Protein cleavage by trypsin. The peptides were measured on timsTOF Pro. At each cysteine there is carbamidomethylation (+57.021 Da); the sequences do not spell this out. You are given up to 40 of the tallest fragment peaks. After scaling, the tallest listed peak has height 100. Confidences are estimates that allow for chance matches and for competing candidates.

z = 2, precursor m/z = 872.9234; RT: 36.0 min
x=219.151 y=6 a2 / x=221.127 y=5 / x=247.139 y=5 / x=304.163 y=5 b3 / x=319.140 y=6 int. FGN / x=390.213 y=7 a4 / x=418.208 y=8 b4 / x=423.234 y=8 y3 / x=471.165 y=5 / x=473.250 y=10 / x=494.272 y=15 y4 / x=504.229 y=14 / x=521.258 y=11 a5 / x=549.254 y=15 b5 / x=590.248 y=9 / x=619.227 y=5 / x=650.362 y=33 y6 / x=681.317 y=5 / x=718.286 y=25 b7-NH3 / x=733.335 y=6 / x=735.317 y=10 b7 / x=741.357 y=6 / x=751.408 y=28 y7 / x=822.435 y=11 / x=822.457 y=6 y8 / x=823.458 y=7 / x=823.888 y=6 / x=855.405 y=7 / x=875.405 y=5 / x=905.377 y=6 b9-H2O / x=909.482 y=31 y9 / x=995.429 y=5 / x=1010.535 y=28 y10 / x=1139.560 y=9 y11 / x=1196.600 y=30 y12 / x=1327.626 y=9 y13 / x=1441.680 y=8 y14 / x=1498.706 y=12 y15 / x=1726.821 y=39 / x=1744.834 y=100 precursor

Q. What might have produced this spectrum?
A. VFGNMGETSATGVAFTR, 99%

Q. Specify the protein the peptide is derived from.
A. Pyruvate, phosphate dikinase (CCNA_01538, A0A0H3C7L8), residues 253 to 269.

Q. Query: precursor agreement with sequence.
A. The calculated m/z comes out at 872.9198, for an error of +4.1 ppm.